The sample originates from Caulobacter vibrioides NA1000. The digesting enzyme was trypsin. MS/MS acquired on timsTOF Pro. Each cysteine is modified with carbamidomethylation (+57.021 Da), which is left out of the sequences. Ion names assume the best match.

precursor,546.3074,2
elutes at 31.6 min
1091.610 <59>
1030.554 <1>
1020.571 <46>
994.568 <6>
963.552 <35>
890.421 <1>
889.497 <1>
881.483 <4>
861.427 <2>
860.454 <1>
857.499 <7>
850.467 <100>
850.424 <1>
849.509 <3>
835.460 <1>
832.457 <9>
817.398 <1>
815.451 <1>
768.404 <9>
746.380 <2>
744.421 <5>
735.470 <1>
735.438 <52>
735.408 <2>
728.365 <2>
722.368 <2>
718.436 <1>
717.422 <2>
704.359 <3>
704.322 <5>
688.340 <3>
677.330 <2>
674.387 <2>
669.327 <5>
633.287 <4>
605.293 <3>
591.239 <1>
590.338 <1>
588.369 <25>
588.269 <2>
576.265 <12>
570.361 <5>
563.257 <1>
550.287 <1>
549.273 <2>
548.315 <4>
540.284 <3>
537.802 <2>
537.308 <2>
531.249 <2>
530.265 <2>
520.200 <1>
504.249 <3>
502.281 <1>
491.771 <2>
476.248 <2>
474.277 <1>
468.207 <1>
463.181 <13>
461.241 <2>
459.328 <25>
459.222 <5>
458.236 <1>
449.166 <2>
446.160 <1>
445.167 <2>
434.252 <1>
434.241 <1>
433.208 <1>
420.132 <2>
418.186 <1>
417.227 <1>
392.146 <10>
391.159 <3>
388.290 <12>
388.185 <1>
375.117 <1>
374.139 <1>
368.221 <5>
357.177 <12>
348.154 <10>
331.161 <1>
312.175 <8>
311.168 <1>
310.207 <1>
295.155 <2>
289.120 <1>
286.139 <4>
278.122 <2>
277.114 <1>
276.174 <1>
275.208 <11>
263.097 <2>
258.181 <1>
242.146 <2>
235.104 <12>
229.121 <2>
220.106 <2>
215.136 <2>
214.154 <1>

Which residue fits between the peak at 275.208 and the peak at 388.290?
The gap is 113.082, which matches leucine or isoleucine (L/I), residue mass 113.084.

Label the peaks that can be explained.
- y2 +KK, 275.208
- y3 +L, 388.290
- y4 +A, 459.328
- y5 +E, 588.369
- y6 +F, 735.438
- y6(2+), 368.221
- y7 +D, 850.467
- y8 +L, 963.552
- y9 +G, 1020.571
- b3 +AGL, 242.146
- b4 +D, 357.177
- b5 +F, 504.249
- b6 +E, 633.287
- b7 +A, 704.322
- b8 +L, 817.398
- y2-NH3, 258.181
- y5-H2O, 570.361
- y6-H2O, 717.422
- y7-H2O, 832.457
- y7-NH3(2+), 417.227
- y9-NH3(2+), 502.281
- a3, 214.154
- a5, 476.248
- a6, 605.293
- prec-H2O(2+), 537.308
- prec-NH3(2+), 537.802
- prec, 1091.610
- internal-GLD, 286.139
- internal-FEA, 348.154
- internal-DFE, 392.146
- internal-GLDF, 433.208
- internal-FEAL, 461.241
- internal-DFEA, 463.181

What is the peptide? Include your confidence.
AGLDFEALKK
How sure: near certain
Runners-up: none close

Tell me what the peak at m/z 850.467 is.
m/z 850.467 is assigned as y7, that is, the last 7 residues (DFEALKK), charge 1+.

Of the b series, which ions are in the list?
b3, b4, b5, b6, b7 and b8.